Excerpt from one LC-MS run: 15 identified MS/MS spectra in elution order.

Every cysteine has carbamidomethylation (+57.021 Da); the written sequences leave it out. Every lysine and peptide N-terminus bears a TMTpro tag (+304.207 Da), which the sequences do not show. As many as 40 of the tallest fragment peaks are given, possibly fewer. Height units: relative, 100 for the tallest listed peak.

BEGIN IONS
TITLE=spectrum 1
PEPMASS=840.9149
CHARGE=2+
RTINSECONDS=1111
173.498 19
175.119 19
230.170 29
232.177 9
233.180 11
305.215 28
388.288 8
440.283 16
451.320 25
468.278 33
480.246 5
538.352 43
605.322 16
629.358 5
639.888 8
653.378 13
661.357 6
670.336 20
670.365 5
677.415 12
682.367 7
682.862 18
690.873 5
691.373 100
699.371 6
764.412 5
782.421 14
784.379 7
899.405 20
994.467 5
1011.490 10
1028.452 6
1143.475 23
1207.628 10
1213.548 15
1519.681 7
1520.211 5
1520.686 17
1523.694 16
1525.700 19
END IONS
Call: YSDNDEDSK
Posterior probability: 99%
Molecular formula: C58[13C]14H111N13[15N]4O28; Protein: Lamina-associated polypeptide 2, isoform beta (Tmpo, Q62733)
Peak identities:
mz,ion
305.215,whole tag
440.283,a1
451.320,y1
468.278,b1
538.352,y2
653.378,y3
670.336,b3
764.412,y4-H2O
782.421,y4
784.379,b4
899.405,b5
994.467,y6-NH3
1011.490,y6
1028.452,b6
1143.475,b7
1213.548,y8

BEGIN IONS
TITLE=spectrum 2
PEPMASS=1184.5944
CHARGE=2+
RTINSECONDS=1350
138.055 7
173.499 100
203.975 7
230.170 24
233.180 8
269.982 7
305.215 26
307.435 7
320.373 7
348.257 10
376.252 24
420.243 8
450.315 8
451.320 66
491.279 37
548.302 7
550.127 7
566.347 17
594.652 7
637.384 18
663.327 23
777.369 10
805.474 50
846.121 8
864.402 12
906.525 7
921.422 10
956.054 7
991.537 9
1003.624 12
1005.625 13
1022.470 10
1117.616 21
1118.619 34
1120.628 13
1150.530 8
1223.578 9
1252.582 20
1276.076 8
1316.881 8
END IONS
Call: ADGDNSGTAGTPGGTPAADK
Posterior probability: 99%
Molecular formula: C85[13C]14H160N24[15N]4O38; Protein: SWI/SNF-related matrix-associated actin-dependent regulator of chromatin subfamily D member 2 (Smarcd2, O54772)
Peak identities:
mz,ion
305.215,whole tag
348.257,a1
376.252,b1
451.320,y1
491.279,b2
548.302,b3
566.347,y2
637.384,y3
663.327,b4
777.369,b5
805.474,y5
864.402,b6
906.525,y6
921.422,b7
1022.470,b8
1117.616,y9
1150.530,b10

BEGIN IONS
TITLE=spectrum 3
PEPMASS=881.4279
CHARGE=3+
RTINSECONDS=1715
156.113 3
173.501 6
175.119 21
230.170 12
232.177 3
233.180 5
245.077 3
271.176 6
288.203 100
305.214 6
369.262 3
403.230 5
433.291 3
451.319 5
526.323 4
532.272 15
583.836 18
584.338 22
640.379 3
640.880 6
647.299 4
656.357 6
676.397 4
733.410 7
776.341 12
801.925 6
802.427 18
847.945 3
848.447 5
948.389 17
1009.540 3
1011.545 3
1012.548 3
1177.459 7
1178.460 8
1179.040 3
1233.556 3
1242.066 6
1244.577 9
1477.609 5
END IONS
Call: KQGEDLADNDGDEDEDIR
Posterior probability: 99%
Molecular formula: C95[13C]14H174N26[15N]4O45; Protein: Neuroligin-3 (Nlgn3, Q62889)
Peak identities:
mz,ion
175.119,y1
245.077,internal ED
271.176,y2-NH3
288.203,y2
305.214,whole tag
369.262,b1^2+
403.230,y3
433.291,b2^2+
526.323,b4^2+
532.272,y4
583.836,b5^2+
584.338,b5^2+ isotope
640.379,b6^2+
647.299,y5
733.410,b8^2+
776.341,y6
847.945,b10^2+
848.447,b10^2+ isotope
948.389,y8
1177.459,y10
1178.460,y10 isotope

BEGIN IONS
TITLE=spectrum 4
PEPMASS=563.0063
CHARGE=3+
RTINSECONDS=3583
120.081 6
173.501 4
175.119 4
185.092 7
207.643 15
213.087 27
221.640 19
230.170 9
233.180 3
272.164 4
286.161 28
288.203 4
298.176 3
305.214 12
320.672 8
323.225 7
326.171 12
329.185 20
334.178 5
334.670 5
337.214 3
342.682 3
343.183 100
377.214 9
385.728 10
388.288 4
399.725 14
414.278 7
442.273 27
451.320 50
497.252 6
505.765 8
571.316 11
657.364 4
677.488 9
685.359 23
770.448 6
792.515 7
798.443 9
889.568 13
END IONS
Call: HENLPDILK
Posterior probability: 99%
Molecular formula: C64[13C]14H129N15[15N]4O21; Protein: Transcription activation suppressor (Tasor, A0A8I6AIB8)
Peak identities:
mz,ion
185.092,internal PD-CO
213.087,internal PD
221.640,b1^2+
286.161,b2^2+
305.214,whole tag
326.171,internal LPD
334.178,b3-H2O^2+
334.670,b3-NH3^2+
343.183,b3^2+
399.725,b4^2+
414.278,a1
442.273,b1
451.320,y1
497.252,b6-NH3^2+
505.765,b6^2+
571.316,b2
657.364,a3
677.488,y3
685.359,b3
770.448,a4
792.515,y4
798.443,b4
889.568,y5

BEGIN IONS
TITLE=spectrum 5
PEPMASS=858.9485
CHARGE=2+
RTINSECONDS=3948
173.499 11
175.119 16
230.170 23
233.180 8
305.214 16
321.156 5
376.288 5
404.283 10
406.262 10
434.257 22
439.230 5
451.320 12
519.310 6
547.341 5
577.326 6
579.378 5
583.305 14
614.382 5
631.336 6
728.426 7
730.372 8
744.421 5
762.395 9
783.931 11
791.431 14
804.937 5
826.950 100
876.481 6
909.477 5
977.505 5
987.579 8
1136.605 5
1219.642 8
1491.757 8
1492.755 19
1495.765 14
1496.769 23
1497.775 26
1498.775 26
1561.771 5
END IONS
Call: EM(ox)NIQQLTTYR
Posterior probability: 90%
Molecular formula: C67[13C]7H122N18[15N]2O24S; Protein: Calretinin (Calb2, P47728)
Peak identities:
mz,ion
175.119,y1
305.214,whole tag
321.156,y2-NH3
406.262,a1
434.257,b1
439.230,y3
631.336,b3-CH4SO
744.421,b4-CH4SO
826.950,parent-CH4SO^2+
909.477,y7
1136.605,y9
1219.642,y10-CH4SO

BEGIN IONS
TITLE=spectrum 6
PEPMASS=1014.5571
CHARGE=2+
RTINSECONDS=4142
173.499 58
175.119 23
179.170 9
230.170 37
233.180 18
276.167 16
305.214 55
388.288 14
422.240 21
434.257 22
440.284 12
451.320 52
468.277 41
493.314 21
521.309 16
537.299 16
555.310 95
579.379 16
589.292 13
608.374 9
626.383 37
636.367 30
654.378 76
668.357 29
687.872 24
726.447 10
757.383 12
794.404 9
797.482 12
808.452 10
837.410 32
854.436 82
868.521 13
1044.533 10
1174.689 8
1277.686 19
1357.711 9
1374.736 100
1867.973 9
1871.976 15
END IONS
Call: YSVPPINVPPAPSETR
Posterior probability: 99%
Molecular formula: C86[13C]7H147N21[15N]2O27; Protein: RNA helicase (Dhx57, A0A0G2JZH9)
Peak identities:
mz,ion
175.119,y1
276.167,y2
305.214,whole tag
422.240,internal PPIN
440.284,a1
468.277,b1
521.309,internal PPINV
537.299,b2-H2O
555.310,b2
589.292,y5
626.383,a3
636.367,b3-H2O
654.378,b3
687.872,y13^2+
757.383,y7
837.410,y8-NH3
854.436,y8
1174.689,b8
1277.686,y12
1357.711,y13-NH3
1374.736,y13

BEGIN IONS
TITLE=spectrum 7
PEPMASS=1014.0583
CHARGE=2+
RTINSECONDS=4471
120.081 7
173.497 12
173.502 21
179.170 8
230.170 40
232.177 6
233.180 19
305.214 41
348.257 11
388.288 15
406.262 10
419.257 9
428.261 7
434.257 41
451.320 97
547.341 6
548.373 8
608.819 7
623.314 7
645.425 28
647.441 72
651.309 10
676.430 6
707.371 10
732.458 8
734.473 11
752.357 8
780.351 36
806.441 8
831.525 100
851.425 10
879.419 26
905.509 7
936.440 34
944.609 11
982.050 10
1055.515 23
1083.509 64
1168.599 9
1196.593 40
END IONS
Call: EGCEVGFIPSPVK
Posterior probability: 99%
Molecular formula: C79[13C]14H149N17[15N]4O26S; Protein: Voltage-dependent L-type calcium channel subunit beta-1 (Cacnb1, P54283)
Peak identities:
mz,ion
120.081,immonium F
305.214,whole tag
406.262,a1
434.257,b1
451.320,y1
623.314,a3
647.441,y3
651.309,b3
734.473,y4
752.357,a4
780.351,b4
831.525,y5
851.425,a5
879.419,b5
936.440,b6
944.609,y6
1055.515,a7
1083.509,b7
1168.599,a8
1196.593,b8

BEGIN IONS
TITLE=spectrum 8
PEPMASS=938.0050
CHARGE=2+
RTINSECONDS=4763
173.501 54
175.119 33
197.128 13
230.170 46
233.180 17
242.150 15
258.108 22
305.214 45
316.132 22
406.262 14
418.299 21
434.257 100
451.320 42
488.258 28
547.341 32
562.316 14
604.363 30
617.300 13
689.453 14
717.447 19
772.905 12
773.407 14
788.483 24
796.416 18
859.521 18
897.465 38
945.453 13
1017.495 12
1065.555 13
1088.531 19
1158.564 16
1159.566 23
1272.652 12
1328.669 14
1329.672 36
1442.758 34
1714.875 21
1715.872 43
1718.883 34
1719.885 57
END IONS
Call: ELGLAAAAAWEQQGR
Posterior probability: 99%
Molecular formula: C76[13C]7H132N22[15N]2O25
Peak identities:
mz,ion
175.119,y1
242.150,internal GLA
305.214,whole tag
406.262,a1
434.257,b1
488.258,y4
547.341,b2
604.363,b3
617.300,y5
689.453,a4
717.447,b4
788.483,b5
859.521,b6
945.453,y8
1158.564,y11
1159.566,y11 isotope
1328.669,y13

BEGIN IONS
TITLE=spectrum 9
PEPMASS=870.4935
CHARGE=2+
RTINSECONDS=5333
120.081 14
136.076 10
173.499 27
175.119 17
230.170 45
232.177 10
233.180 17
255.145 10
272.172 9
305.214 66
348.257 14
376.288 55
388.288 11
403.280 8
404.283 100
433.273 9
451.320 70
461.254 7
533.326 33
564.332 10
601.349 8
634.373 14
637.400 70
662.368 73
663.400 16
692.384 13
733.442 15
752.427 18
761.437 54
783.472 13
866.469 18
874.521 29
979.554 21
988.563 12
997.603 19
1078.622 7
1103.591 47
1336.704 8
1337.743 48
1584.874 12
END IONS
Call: VEEVLNDWK
Posterior probability: 99%
Molecular formula: C67[13C]14H128N14[15N]4O23; Protein: Rab3 GTPase-activating protein catalytic subunit (Rab3gap1, F1LP59)
Peak identities:
mz,ion
305.214,whole tag
376.288,a1
404.283,b1
451.320,y1
533.326,b2
634.373,a3
637.400,y2
662.368,b3
733.442,a4
752.427,y3
761.437,b4
866.469,y4
874.521,b5
979.554,y5
988.563,b6
1078.622,y6
1103.591,b7
1336.704,y8

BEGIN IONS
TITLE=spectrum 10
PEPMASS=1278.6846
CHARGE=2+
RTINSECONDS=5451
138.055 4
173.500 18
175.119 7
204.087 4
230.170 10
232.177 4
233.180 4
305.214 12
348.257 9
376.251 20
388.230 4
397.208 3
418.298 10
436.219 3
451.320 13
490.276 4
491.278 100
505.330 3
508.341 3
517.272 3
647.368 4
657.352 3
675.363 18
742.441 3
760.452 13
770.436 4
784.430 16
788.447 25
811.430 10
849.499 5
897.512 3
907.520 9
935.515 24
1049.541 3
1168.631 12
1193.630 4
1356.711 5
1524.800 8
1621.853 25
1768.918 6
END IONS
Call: ADPSLFPPASTPSSLPGLEVNR
Posterior probability: 99%
Molecular formula: C108[13C]7H183N27[15N]2O36; Protein: Protein transport protein sec16 (Sec16a, A0A8I5ZTA3)
Peak identities:
mz,ion
175.119,y1
305.214,whole tag
348.257,a1
376.251,b1
388.230,y3
397.208,internal PGLE
491.278,b2
517.272,y4
647.368,a4
657.352,b4-H2O
675.363,b4
760.452,a5
770.436,b5-H2O
784.430,y7
788.447,b5
811.430,y16^2+
897.512,y8
907.520,a6
935.515,b6
1168.631,y11
1356.711,y13
1524.800,y15
1621.853,y16
1768.918,y17

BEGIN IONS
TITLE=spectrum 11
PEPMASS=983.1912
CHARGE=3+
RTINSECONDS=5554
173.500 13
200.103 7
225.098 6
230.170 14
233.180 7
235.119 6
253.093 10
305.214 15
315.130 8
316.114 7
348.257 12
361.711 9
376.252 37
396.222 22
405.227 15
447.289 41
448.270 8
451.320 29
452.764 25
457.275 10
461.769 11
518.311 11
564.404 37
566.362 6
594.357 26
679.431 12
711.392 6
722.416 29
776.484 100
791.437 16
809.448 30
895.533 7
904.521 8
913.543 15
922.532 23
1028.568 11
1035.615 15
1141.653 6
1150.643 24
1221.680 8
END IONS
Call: AAFQSLLDAQADEAALDHPDLK
Posterior probability: 99%
Molecular formula: C118[13C]14H209N29[15N]4O42; Protein: COMM domain-containing protein 3 (Commd3, Q6P9U3)
Peak identities:
mz,ion
200.103,internal AQ
225.098,internal DH-CO
235.119,internal HP
253.093,internal DH
305.214,whole tag
315.130,internal DAQ
316.114,internal ADE
348.257,a1
376.252,b1
447.289,b2
448.270,y5-H2O^2+
451.320,y1
457.275,y5^2+
564.404,y2
566.362,a3
594.357,b3
679.431,y3
722.416,b4
776.484,y4
791.437,b5-H2O
809.448,b5
895.533,y5-H2O
904.521,b6-H2O
913.543,y5
922.532,b6
1028.568,y6
1035.615,b7
1141.653,y7
1150.643,b8
1221.680,b9

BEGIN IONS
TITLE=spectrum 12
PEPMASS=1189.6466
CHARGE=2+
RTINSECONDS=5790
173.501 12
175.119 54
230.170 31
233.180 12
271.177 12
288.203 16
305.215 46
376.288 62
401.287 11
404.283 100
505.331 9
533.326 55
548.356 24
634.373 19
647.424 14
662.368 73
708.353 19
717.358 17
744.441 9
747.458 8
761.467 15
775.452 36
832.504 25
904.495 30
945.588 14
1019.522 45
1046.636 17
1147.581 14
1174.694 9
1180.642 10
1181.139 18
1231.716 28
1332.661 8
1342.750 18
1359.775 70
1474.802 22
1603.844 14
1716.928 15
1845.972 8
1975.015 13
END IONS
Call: VEELEDQGQTLANVFILR
Posterior probability: 99%
Molecular formula: C99[13C]7H173N25[15N]2O34; Protein: Ephexin-1 (Ngef, Q5BKC9)
Peak identities:
mz,ion
175.119,y1
271.177,y2-NH3
288.203,y2
305.215,whole tag
376.288,a1
401.287,y3
404.283,b1
505.331,a2
533.326,b2
548.356,y4
634.373,a3
647.424,y5
662.368,b3
744.441,y6-NH3
747.458,a4
761.467,y6
775.452,b4
832.504,y7
904.495,b5
945.588,y8
1019.522,b6
1046.636,y9
1147.581,b7
1174.694,y10
1180.642,parent-H2O^2+
1181.139,parent-NH3^2+
1231.716,y11
1332.661,b9
1342.750,y12-NH3
1359.775,y12
1474.802,y13
1603.844,y14
1716.928,y15
1845.972,y16
1975.015,y17

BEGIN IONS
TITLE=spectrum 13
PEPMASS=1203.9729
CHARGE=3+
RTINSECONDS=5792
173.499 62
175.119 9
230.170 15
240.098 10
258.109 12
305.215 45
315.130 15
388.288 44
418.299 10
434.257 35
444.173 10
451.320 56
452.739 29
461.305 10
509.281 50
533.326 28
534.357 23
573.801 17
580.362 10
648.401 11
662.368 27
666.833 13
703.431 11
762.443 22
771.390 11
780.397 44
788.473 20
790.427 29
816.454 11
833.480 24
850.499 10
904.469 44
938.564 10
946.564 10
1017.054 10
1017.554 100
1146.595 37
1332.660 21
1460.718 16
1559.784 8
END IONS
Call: EVEQNLEGEQVAALSSGLIQEALANNM(ox)K
Posterior probability: 90%
Molecular formula: C141[13C]14H259N37[15N]4O54S; Protein: Microtubule-actin cross-linking factor 1 (Macf1, D3ZHV2)
Peak identities:
mz,ion
240.098,internal EQ-H2O
258.109,internal EQ
305.215,whole tag
315.130,internal GEQ
434.257,b1
444.173,internal EGEQ
451.320,y1
533.326,b2
534.357,y2-CH4SO
648.401,y3-CH4SO
662.368,b3
762.443,y4-CH4SO
790.427,b4
833.480,y5-CH4SO
904.469,b5
946.564,y6-CH4SO
1017.054,y17-H2O^2+
1017.554,b6
1146.595,b7
1332.660,b9
1460.718,b10
1559.784,b11

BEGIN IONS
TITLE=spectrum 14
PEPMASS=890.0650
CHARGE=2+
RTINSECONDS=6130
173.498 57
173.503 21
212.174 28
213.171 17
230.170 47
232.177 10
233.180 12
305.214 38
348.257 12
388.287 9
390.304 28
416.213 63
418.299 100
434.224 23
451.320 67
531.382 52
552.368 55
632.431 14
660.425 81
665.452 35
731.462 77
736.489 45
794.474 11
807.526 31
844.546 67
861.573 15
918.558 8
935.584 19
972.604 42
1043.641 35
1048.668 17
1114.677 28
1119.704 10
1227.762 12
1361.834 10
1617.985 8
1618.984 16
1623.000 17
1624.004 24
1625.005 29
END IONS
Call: LLEALQAALTK
Posterior probability: 99%
Molecular formula: C69[13C]14H145N15[15N]4O22; Protein: Paladin (Pald1, D3ZCT5)
Peak identities:
mz,ion
305.214,whole tag
390.304,a1
418.299,b1
451.320,y1
531.382,b2
552.368,y2
632.431,a3
660.425,b3
665.452,y3
731.462,b4
736.489,y4
807.526,y5
844.546,b5
918.558,y6-NH3
935.584,y6
972.604,b6
1043.641,b7
1048.668,y7
1114.677,b8
1119.704,y8
1227.762,b9
1361.834,y10

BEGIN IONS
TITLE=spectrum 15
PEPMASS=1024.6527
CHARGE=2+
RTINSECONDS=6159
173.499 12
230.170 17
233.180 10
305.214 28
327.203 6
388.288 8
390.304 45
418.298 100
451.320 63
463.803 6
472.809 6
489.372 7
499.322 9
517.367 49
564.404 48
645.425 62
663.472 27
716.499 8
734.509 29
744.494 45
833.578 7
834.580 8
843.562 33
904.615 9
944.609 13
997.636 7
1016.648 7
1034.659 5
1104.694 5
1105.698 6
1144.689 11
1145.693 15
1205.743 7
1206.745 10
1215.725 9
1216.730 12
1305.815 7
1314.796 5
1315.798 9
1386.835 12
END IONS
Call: IVQVVTAEAVAVLK
Posterior probability: 99%
Molecular formula: C82[13C]14H168N18[15N]4O25; Protein: Microtubule-associated protein 2 (Map2, P15146)
Peak identities:
mz,ion
305.214,whole tag
327.203,internal VQV
390.304,a1
418.298,b1
451.320,y1
489.372,a2
517.367,b2
564.404,y2
645.425,b3
663.472,y3
716.499,y4-H2O
734.509,y4
744.494,b4
833.578,y5
843.562,b5
904.615,y6
944.609,b6
997.636,b7-H2O
1104.694,y8
1105.698,y8 isotope
1144.689,b8
1145.693,b8 isotope
1205.743,y9
1206.745,y9 isotope
1215.725,b9
1216.730,b9 isotope
1314.796,b10

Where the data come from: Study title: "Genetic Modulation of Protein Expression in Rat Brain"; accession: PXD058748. Sample origin: Rattus norvegicus. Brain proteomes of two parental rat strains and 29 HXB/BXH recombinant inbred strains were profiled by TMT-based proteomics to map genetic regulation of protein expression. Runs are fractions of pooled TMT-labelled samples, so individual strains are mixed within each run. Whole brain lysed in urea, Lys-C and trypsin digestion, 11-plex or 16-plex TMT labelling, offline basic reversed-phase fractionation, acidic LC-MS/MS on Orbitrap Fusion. The sample: material: whole brain. Peptides were produced with trypsin as the protease. Acquisition details: instrument Orbitrap Fusion, fragmentation HCD.